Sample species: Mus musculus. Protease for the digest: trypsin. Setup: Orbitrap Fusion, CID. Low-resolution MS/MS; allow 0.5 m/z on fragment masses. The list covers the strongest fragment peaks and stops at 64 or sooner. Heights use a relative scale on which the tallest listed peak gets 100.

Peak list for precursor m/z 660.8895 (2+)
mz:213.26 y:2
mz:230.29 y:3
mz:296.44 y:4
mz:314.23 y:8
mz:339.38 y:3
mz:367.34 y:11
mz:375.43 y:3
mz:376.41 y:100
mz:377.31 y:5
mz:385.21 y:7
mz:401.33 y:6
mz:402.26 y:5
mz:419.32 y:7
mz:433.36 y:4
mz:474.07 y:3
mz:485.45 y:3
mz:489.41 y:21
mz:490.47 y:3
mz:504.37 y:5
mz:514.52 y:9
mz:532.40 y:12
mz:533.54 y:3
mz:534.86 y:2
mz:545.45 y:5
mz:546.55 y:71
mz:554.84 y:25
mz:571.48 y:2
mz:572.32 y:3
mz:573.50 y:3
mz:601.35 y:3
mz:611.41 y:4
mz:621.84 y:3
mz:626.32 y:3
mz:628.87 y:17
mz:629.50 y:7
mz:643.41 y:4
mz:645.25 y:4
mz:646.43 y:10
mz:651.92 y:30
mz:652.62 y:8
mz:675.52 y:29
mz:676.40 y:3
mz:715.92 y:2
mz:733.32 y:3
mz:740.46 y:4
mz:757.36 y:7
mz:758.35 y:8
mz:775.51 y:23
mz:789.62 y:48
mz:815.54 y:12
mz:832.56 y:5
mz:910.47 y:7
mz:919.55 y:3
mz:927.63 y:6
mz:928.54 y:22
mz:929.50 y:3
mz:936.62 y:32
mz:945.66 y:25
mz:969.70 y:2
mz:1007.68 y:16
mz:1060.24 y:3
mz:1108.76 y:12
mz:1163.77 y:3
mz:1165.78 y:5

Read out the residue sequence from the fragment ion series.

Given a precursor m/z of 660.8895 and a charge of 2+, the neutral mass equals 1319.764 Da.

In the y series, reading runs from the C-terminus and begins at water plus a proton (19.018):
y1 376.41: +357.39 = K(+229.16)
y2 489.41: +113.00 = L/I
y3 546.55: +57.14 = G
y4 675.52: +128.97 = E
y5 789.62: +114.10 = N
y6 936.62: +147.00 = F
y7 1007.68: +71.06 = A
y8 1108.76: +101.08 = T
End of the y ladder to MH+: 212.01 = possibly D + P, or L/I + V

Beginning at a proton (1.007), read the b ions from the N-terminus:
b2 213.26: +212.25 = possibly D + P, or L/I + V
b3 314.23: +100.97 = T
b4 385.21: +70.98 = A
b5 532.40: +147.19 = F
b6 646.43: +114.03 = N
b7 775.51: +129.08 = E
b8 832.56: +57.05 = G
b9 945.66: +113.10 = L/I
Final b -> MH+ less water: 357.10 = K(+229.16)

That gives <gap 212.25>TAFNEGLK[+229.1629]; these steps do not settle the rest. Each L may be isoleucine.

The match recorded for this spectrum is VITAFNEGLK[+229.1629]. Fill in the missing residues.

- VI: calculated 212.152, observed 212.25
Total: 1319.765 Da calculated, 1319.764 Da from the precursor.

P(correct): 99%
Assigned peaks:
- 376.41: y1
- 546.55: y3
- 789.62: y5
- 936.62: y6
- 651.92: p-18^2
- 675.52: y4
- 554.84: y8^2
- 945.66: b9
- 775.51: b7
- 928.54: b9-17
- 489.41: y2
- 1007.68: y7
- 532.40: b5
- 815.54: b8-17
- 1108.76: y8
- 367.34: b4-18
- 646.43: b6
- 514.52: b5-18
- 314.23: b3
- 385.21: b4
- 629.50: b6-17
- 927.63: b9-18
- 832.56: b8
- 377.31: y1 isotope
- 296.44: b3-18
- 611.41: y9^2
- 533.54: b5 isotope
- 676.40: y4 isotope
- 490.47: y2 isotope
- 919.55: y6-17
- 929.50: b9-17 isotope
- 213.26: b2